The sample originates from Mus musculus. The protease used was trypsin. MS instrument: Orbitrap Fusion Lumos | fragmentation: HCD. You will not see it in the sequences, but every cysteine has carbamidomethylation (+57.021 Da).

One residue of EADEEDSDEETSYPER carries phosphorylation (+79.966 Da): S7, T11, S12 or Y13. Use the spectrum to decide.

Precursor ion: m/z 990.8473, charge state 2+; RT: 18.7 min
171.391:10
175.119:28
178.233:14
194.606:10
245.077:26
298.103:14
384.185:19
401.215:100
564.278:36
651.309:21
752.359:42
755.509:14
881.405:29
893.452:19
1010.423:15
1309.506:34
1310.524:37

The modification is on S7: EADEEDS(+79.97)DEETSYPER. With the modification on S7 there is a fit to y6 at 752.359 and y7 at 881.405; with it on T11 there is not. The ion evidence from y5 at 651.309, y6 at 752.359 and y7 at 881.405 matches a modified S7 and not a modification on S12. The signal assigned to y4 at 564.278, y6 at 752.359 and y7 at 881.405 is compatible with S7 and not with Y13.

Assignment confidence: 99%
Peak assignments: 175.12 = y1, 401.22 = y3, 564.28 = y4, 651.31 = y5, 752.36 = y6, 881.41 = y7, 384.19 = y3-NH3, 1309.51 = y11-H3PO4, 298.10 = b3-H2O, 245.08 = int DE